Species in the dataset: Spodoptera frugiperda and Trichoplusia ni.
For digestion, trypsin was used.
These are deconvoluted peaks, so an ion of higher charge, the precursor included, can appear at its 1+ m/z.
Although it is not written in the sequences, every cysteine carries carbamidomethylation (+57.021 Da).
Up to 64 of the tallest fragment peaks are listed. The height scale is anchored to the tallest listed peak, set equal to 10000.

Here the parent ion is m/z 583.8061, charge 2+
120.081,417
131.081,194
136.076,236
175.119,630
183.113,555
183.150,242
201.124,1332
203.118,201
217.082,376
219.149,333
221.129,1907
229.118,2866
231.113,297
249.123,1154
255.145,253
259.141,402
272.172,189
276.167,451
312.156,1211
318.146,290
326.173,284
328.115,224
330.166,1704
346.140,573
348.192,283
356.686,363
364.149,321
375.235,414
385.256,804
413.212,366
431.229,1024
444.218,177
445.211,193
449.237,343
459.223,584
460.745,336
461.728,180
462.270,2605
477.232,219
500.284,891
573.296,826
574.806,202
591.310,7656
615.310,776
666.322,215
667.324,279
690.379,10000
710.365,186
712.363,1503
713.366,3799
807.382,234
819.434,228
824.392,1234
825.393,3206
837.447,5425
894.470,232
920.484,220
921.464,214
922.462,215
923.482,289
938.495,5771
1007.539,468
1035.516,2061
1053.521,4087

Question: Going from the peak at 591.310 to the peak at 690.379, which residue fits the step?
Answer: The difference is 99.069, which corresponds to valine (V), residue mass 99.068.

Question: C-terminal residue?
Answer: Arginine (R)

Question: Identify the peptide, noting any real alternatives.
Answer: LDTFVESVTR
Confidence: 99%

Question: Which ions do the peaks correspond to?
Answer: 120.081 (Imm-F); 175.119 (y1); 201.124 (a2); 217.082 (int(DT)); 221.129 (int(TF-28)); 229.118 (b2); 231.113 (int(TF-18)); 249.123 (int(TF)); 259.141 (y2-17); 276.167 (y2); 312.156 (b3-18); 330.166 (b3); 346.140 (int(DTF-18)); 348.192 (int(TFV)); 364.149 (int(DTF)); 375.235 (y3); 449.237 (a4); 459.223 (b4-18); 460.745 (y8-18^2); 462.270 (y4); 477.232 (b4); 573.296 (y5-18); 574.806 (prec-18^2); 591.310 (y5); 690.379 (y6); 819.434 (y7-18); 837.447 (y7); 920.484 (y8-18); 921.464 (y8-17); 922.462 (y8-17+i); 938.495 (y8); 1035.516 (y9-18); 1053.521 (y9)

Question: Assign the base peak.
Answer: m/z 690.379 is y6: the last 6 residues (VESVTR), charge 1+.